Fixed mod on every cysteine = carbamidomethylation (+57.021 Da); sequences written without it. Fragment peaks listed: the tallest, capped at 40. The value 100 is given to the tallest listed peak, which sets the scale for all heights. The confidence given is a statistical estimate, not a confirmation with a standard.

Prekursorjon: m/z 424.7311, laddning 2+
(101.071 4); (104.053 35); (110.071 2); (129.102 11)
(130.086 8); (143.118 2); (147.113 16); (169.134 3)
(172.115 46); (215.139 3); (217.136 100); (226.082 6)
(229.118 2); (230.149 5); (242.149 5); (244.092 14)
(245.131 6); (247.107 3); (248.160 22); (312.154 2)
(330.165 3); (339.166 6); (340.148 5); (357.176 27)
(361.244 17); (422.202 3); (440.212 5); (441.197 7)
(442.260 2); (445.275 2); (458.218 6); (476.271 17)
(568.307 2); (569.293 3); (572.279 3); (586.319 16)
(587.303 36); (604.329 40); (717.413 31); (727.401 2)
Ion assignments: 147.113 (y1), 248.160 (y2), 361.244 (y3), 476.271 (y4), 604.329 (y5), 717.413 (y6), 245.131 (b2), 129.102 (y1-H2O), 130.086 (y1-NH3), 230.149 (y2-H2O), 586.319 (y5-H2O), 587.303 (y5-NH3), 217.136 (a2), 215.139 (int LT), 229.118 (int DL), 242.149 (int IQ), 244.092 (int QD), 312.154 (int DLT-H2O), 330.165 (int DLT), 357.176 (int IQD), 101.071 (immonium Q), 104.053 (immonium M)
ID: MIQDLTK [uncertain]; else MLQDLTK [uncertain]
The sequence fits with Ile and with Leu.
Observed mass: 847.448 Da

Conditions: Peptides were generated by digestion with trypsin. The measurements were made on Orbitrap Fusion Lumos.